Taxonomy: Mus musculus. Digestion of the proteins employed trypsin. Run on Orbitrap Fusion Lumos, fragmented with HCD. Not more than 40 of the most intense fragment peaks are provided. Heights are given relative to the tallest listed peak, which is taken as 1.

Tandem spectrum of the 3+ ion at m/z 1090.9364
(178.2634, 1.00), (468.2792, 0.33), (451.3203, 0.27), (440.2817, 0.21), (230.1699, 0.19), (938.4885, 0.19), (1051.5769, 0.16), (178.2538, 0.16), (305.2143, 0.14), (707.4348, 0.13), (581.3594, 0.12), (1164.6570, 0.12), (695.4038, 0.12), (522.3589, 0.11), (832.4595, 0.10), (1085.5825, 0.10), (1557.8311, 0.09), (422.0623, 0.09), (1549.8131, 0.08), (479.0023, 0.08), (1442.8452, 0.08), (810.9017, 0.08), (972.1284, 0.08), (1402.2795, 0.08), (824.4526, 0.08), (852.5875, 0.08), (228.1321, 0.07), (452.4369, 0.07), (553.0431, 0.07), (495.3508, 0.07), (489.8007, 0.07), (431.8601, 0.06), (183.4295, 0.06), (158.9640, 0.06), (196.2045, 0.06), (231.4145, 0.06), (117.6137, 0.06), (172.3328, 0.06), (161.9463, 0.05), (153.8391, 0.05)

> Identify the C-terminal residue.
K (lysine).

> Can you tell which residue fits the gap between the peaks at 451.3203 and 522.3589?
The difference is 71.0386, which corresponds to alanine (A), residue mass 71.0371.

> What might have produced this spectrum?
(+304.21)-YINENLIINTDELGRDC(+57.02)LINAAK(+304.21)
Conf.: 90%

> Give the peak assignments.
{"305.2143": "intact tag", "440.2817": "a(1)", "451.3203": "y(1)", "468.2792": "b(1)", "522.3589": "y(2)", "581.3594": "b(2)", "695.4038": "b(3)", "707.4348": "y(4)", "824.4526": "b(4)", "832.4595": "y(12)++", "938.4885": "b(5)", "1051.5769": "b(6)", "1164.6570": "b(7)"}

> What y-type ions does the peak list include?
y1, y2, y4 and y12.

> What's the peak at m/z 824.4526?
The peak at m/z 824.4526 is the ion b(4), which here means the first 4 residues (YINE), charge 1+.

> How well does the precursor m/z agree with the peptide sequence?
From the calculated m/z, 1090.9264, an error of +9.1 ppm follows.